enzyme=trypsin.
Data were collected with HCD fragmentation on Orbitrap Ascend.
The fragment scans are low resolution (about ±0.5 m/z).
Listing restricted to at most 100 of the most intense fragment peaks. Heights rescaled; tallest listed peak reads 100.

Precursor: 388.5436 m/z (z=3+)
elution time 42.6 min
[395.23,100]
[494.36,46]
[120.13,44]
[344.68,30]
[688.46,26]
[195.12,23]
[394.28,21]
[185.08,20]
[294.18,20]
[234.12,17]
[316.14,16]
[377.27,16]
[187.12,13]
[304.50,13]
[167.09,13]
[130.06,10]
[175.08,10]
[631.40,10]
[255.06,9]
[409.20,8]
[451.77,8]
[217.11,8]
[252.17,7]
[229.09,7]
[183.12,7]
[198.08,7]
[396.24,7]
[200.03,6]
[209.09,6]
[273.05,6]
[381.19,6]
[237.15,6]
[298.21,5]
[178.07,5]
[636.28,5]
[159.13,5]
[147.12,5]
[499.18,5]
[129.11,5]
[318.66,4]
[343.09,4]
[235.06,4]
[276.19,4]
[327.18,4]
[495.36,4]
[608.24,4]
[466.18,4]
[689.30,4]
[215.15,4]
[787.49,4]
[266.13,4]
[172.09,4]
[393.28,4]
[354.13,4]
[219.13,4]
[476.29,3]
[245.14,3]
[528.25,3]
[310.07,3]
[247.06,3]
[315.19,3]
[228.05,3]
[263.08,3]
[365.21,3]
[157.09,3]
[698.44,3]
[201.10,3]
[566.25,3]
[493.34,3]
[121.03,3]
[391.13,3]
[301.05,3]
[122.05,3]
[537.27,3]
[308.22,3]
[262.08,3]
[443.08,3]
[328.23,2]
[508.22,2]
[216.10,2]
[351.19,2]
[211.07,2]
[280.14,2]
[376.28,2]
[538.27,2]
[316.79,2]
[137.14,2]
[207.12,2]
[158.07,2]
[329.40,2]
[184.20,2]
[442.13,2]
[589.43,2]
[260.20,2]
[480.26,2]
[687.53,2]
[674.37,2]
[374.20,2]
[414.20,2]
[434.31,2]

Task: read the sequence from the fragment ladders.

Charge 3+ and m/z 388.5436 put the neutral mass of the precursor at 1162.609 Da.

Reading from the C-terminal end, the y series starts at water plus a proton (19.018):
y? 185.08: +166.06 = a gap, not read here
y? 298.21: +113.13 = L/I
y? 395.23: +97.02 = P
y? 494.36: +99.13 = V
y? 631.40: +137.04 = H
y? 688.46: +57.06 = G
y? 787.49: +99.03 = V
MH+ minus the last y ion: 376.13 = a gap, not read here

So far the sequence reads (376.13 Da)VGHVPL(166.06 Da), with masses in place of the unread parts. Mass does not tell L from I, so L stands for either.

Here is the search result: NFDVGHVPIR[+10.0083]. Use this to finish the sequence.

376.13: NFD, 376.138 by calculation
166.06: R[+10.0083], 166.109 by calculation
Total: 1162.612 Da calculated, 1162.609 Da from the precursor.

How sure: high
Matched peaks:
| m/z | ion |
|---|---|
| 120.13 | imm. F |
| 167.09 | y1-H2O |
| 185.08 | y1 |
| 234.12 | a2 |
| 262.08 | b2 |
| 298.21 | y2 |
| 316.14 | y5²⁺ |
| 344.68 | y6²⁺ |
| 377.27 | y3-H2O or b3 |
| 394.28 | y7²⁺ |
| 395.23 | y3 |
| 396.24 | y3 13C |
| 451.77 | y8²⁺ |
| 494.36 | y4 |
| 495.36 | y4 13C |
| 631.40 | y5 |
| 688.46 | y6 |
| 689.30 | y6 13C |
| 787.49 | y7 |